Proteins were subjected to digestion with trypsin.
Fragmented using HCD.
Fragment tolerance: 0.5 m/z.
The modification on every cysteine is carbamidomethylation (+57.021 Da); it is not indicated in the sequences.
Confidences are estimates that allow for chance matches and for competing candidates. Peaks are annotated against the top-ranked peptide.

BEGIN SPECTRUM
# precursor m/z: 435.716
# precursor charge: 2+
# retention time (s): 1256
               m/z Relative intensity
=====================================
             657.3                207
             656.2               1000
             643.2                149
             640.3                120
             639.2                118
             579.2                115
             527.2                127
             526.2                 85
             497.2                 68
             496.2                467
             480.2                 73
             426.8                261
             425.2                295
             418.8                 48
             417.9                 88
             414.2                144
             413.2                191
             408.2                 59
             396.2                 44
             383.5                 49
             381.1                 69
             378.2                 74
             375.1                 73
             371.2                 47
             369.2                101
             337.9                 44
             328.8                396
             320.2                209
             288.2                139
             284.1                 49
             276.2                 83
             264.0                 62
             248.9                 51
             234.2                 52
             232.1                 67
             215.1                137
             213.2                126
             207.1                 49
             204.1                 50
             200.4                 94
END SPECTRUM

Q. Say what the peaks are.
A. 288.2 y2; 425.2 y3; 496.2 y4; 656.2 y5; 328.8 y5(2+); 378.2 y6(2+); 215.1 b2; 375.1 b3; 408.2 y3-NH3; 639.2 y5-NH3; 426.8 parent-H2O(2+); 497.2 y4 isotope; 657.3 y5 isotope

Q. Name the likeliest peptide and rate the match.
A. DVCAHIR (confident, 99%)